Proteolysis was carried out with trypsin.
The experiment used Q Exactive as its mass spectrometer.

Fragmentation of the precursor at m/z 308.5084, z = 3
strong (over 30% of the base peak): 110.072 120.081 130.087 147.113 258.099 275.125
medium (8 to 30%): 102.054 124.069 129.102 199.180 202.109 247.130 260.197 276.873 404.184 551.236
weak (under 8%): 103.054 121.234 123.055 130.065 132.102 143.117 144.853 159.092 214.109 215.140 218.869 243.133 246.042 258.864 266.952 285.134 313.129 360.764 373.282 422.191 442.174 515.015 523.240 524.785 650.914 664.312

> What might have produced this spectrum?
HHFELIK
Certainty: very strong
Other possibilities: nothing close

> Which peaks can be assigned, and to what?
102.054 = imm. E, 110.072 = imm. H, 120.081 = imm. F, 129.102 = y1-H2O, 130.087 = y1-NH3, 147.113 = y1, 215.140 = internal EL-CO, 243.133 = internal EL, 247.130 = a2, 260.197 = y2, 275.125 = b2, 285.134 = internal HF, 373.282 = y3, 404.184 = b3-H2O, 422.191 = b3, 523.240 = a4, 551.236 = b4